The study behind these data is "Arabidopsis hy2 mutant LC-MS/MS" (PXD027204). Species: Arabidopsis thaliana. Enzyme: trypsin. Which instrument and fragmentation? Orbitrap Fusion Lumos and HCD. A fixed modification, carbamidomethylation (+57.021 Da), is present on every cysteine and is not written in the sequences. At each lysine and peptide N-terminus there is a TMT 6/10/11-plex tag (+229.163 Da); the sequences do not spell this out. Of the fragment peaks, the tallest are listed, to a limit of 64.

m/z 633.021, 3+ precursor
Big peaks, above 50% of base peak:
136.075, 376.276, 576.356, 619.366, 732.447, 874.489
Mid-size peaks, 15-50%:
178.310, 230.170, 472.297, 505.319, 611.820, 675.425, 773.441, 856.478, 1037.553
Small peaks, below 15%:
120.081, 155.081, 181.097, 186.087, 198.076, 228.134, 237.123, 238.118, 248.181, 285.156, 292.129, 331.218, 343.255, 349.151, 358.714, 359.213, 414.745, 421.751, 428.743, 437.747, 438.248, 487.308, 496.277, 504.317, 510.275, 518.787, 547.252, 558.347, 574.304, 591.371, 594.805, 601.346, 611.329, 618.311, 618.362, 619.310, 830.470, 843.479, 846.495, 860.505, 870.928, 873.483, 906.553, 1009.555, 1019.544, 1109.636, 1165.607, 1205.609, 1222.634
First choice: IEFPGTYQGVAEK (0.99)
Modifications: only the fixed ones | Formula: C82[13C]8H139N17[15N]2O25 | Calculated monoisotopic mass: 1896.0399 Da | Intensity explained: 77% | Bond coverage: 11 of 12 | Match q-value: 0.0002 | Precursor neutral mass: 1896.041 Da | Order not fixed by the main ion series: P4-G5
Peak identities:
120.081 immonium F
136.075 immonium Y
155.081 internal-PG
186.087 internal-QG
228.134 internal-GVA
230.170 tag ion
285.156 internal-QGV
292.129 internal-YQ
343.255 b1
349.151 internal-YQG
376.276 y1
421.751 y6-H2O²⁺
472.297 b2
487.308 y2-H2O
505.319 y2
547.252 internal-PGTYQ
558.347 y3-H2O
576.356 y3
591.371 a3
619.366 b3
675.425 y4
732.447 y5
773.441 b5
843.479 y6-NH3
846.495 a6
856.478 b6-H2O
860.505 y6
874.489 b6
1009.555 a7
1019.544 b7-H2O
1037.553 b7
1165.607 b8
1205.609 b9-NH3
1222.634 b9